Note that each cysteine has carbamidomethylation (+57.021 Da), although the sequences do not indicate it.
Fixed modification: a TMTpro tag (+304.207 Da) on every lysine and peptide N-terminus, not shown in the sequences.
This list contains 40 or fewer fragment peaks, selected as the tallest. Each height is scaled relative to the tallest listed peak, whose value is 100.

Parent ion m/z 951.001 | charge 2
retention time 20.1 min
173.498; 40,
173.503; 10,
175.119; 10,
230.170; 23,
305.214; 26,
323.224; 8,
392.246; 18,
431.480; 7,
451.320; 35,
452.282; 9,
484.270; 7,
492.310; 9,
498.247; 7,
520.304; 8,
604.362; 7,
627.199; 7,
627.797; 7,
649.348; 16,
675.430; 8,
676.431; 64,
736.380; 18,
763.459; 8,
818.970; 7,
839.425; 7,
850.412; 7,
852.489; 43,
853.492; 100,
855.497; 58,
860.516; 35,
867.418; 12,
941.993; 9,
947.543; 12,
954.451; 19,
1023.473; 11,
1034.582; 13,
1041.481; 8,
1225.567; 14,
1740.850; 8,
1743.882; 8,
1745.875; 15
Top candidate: SQESMSSPSPQK - 0.99
Modified residues: only the fixed ones | Formula: C67[13C]14H135N17[15N]4O28S | Calculated monoisotopic mass: 1899.9857 Da | Intensity explained: 46% | Bond coverage: 10 of 11 | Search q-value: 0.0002 | Protein match: ubiquitinyl hydrolase 1 (Usp31, D3ZU27) | Organism: Rattus norvegicus
Assignments:
305.214,intact tag
392.246,b1
451.320,y1
492.310,a2
520.304,b2
649.348,b3
676.431,y3
736.380,b4
763.459,y4
839.425,a5
860.516,y5
867.418,b5
941.993,p-H2O²⁺
947.543,y6
954.451,b6
1023.473,b7-H2O
1034.582,y7
1041.481,b7
1225.567,b9

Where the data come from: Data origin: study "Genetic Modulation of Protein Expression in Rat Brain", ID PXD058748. Source species: Rattus norvegicus. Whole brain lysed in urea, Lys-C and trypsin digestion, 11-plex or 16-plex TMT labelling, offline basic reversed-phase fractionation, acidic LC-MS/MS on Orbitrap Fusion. Recorded for this sample: material: whole brain. Protease used: trypsin. For these measurements the instrument was Orbitrap Fusion and fragmentation was done by HCD.